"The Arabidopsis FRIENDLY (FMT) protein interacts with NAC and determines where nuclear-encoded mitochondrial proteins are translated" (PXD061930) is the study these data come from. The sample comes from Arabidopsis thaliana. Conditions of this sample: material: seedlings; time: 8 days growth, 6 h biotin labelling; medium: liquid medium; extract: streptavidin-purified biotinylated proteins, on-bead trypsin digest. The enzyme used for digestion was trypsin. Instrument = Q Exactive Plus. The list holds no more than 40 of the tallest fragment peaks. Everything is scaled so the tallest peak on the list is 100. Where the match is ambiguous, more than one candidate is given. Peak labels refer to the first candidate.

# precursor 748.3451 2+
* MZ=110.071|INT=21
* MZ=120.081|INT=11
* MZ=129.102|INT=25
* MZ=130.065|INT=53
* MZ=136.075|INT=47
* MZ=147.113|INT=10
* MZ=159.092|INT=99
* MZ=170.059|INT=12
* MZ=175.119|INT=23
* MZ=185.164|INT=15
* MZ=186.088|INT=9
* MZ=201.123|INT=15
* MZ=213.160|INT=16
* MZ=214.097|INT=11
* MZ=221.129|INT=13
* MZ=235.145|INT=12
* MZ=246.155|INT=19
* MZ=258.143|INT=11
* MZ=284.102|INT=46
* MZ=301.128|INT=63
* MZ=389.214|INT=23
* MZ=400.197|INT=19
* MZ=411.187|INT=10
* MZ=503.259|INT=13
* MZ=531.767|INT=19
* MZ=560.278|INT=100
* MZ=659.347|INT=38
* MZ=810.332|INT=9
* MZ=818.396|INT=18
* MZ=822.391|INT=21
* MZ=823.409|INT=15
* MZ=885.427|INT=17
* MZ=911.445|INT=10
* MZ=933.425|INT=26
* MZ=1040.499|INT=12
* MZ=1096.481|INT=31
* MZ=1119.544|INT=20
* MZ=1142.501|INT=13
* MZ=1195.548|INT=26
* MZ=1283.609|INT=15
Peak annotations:
y1 147.113
y3 389.214
y7 818.396
y8 933.425
y9 1096.481
y10 1195.548
b2 301.128
b3 400.197
y1-H2O 129.102
y2-NH3 258.143
b2-NH3 284.102
imm Y 136.075
imm W 159.092
Top hit: WNVYDTDNVNQK (99%)
Molecular formula: C65H94N18O23
Precursor mass error: +1.2 ppm
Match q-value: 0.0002